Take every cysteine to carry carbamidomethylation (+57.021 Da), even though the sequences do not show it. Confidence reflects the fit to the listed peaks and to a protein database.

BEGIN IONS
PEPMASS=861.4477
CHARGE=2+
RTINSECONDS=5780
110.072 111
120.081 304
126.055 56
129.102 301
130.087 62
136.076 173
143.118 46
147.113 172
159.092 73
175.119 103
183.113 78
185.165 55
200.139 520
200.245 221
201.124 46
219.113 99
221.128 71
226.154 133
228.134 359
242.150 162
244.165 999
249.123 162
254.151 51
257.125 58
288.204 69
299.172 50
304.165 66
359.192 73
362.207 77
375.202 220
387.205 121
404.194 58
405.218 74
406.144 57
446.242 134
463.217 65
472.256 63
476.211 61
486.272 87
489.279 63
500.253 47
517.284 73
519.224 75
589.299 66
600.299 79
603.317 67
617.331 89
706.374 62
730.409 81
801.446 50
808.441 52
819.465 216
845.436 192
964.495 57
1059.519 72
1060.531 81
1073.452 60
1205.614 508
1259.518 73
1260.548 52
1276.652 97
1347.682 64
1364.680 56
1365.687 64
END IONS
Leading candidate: NIFAAPGSYAIQQVDK
Certainty: firm, 99%
Not ruled out: none in contention
Molecular formula: C78H120N20O24
Error: +1.4 ppm
Intensity explained: 43%
Bond coverage: 7 of 15
Species: Tenebrio molitor
Measured neutral mass: 1720.881 Da
Residues the ladder does not order: N1-I2, P6-Y9, I11-D15
What each peak is: y1 at 147.113 | y6 at 730.409 | y7 at 801.446 | y11 at 1205.614 | y11(2+) at 603.317 | y12 at 1276.652 | y13 at 1347.682 | b2 at 228.134 | b3 at 375.202 | b4 at 446.242 | y1-H2O at 129.102 | y1-NH3 at 130.087 | y5-NH3 at 600.299 | b5-NH3 at 500.253 | a2 at 200.139 | int FAAP at 387.205 | int PGSYA at 476.211 | int PGSYAI at 589.299 | immonium F at 120.081 | immonium Y at 136.076

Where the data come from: Source organism: Tenebrio molitor. The sample: material: ovary; time: 1 days post-eclosion. Protease for the digest: trypsin. Fragmentation: HCD; instrument: Q Exactive HF.